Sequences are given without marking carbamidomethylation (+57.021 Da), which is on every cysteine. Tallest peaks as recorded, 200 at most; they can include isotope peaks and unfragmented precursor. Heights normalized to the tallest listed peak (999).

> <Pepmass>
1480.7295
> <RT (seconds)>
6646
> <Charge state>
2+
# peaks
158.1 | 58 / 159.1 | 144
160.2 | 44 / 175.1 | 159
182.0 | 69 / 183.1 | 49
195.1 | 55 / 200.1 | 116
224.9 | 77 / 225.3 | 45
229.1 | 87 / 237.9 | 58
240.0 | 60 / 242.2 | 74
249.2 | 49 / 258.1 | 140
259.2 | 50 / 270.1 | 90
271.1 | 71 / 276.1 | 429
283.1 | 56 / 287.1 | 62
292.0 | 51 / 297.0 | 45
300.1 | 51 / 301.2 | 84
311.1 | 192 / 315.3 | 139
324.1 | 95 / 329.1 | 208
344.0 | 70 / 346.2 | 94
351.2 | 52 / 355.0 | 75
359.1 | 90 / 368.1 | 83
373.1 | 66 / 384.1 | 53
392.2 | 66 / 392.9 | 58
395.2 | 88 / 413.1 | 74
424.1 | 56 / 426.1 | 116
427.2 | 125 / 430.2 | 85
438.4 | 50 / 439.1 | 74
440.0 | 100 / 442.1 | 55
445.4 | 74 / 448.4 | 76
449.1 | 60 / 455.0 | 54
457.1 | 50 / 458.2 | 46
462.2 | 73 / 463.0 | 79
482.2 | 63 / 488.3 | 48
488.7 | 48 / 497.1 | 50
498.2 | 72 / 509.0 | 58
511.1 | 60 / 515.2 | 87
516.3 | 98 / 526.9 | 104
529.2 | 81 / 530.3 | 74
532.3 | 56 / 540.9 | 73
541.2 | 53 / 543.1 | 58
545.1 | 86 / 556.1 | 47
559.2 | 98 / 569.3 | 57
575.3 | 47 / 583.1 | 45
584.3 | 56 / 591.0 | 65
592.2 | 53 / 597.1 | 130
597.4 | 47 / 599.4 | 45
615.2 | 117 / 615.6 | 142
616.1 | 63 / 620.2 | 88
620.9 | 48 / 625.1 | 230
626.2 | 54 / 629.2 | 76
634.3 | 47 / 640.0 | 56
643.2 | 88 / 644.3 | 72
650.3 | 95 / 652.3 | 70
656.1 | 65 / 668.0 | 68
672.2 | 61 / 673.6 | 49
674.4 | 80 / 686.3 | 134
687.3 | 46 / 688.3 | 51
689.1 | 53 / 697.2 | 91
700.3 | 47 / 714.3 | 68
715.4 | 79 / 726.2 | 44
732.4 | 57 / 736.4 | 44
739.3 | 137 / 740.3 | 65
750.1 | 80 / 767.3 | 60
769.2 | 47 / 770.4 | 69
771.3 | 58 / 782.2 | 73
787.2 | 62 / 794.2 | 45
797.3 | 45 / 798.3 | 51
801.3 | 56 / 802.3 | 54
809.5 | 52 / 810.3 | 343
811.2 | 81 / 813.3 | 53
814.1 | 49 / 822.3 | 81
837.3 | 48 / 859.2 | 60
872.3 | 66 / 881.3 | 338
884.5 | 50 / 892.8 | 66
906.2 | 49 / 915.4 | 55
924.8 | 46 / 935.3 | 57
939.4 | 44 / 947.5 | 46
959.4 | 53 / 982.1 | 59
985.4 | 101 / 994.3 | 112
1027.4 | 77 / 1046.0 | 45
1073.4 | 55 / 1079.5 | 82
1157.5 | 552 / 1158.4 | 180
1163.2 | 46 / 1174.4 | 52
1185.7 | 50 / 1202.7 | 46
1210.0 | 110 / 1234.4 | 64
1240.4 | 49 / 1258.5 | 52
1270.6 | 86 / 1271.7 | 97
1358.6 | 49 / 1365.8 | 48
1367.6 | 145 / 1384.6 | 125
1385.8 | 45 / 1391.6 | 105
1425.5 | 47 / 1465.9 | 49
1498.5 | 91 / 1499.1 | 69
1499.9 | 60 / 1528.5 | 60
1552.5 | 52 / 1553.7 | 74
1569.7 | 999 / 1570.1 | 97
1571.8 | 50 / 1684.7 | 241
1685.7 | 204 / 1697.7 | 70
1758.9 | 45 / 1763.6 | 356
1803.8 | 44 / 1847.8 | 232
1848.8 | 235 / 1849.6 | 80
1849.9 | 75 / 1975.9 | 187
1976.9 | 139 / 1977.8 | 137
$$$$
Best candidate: KAEQWATGLKYDANNIYLAANYGETR, 99%
Molecular formula: C132H198N36O42; Calculated mass: 2959.4464 Da; Precursor mass error: -0.7 ppm; Share of listed intensity explained: 42%; Cleavages seen: 21 of 25; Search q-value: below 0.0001; From protein: Outer membrane porin F (ompF, P02931); Protein positions: 232-257; Species: Escherichia coli; Residues the ladder does not order: K1-A2, T7-G8, N21-Y22, G23-E24
Matched peaks: {"1569.7": "y14", "1157.5": "y10", "276.1": "y2", "810.3": "y7", "881.3": "y8", "1684.7": "y15", "1848.8": "y16 13C", "1847.8": "y16", "625.1": "y5 or b5-H2O", "329.1": "b3", "1685.7": "y15 13C", "311.1": "b3-H2O", "1975.9": "y17", "1158.4": "y10 13C", "175.1": "y1", "1367.6": "y12-NH3", "159.1": "immonium W", "258.1": "y2-H2O", "1976.9": "y17 13C", "739.3": "y6", "686.3": "a6", "1384.6": "y12", "615.2": "a5", "200.1": "b2", "994.3": "y9", "1391.6": "b12", "985.4": "b9", "697.2": "b6-NH3", "1498.5": "y13", "643.2": "b5", "1270.6": "y11", "301.2": "a3", "811.2": "y7 13C", "439.1": "b4-H2O", "462.2": "y4", "182.0": "b2-H2O", "714.3": "b6", "872.3": "b8", "740.3": "y6 13C", "1258.5": "b11-H2O", "798.3": "b7-NH3", "457.1": "b4", "797.3": "b7-H2O", "1803.8": "b16"}

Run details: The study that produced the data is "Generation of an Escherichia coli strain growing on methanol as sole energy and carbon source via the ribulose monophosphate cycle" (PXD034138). The sample was obtained from Escherichia coli. The sample: material: cells. Peptides were produced with trypsin as the protease. The instrument used was Orbitrap Fusion Lumos. The fragment scans are low resolution (about ±0.5 m/z).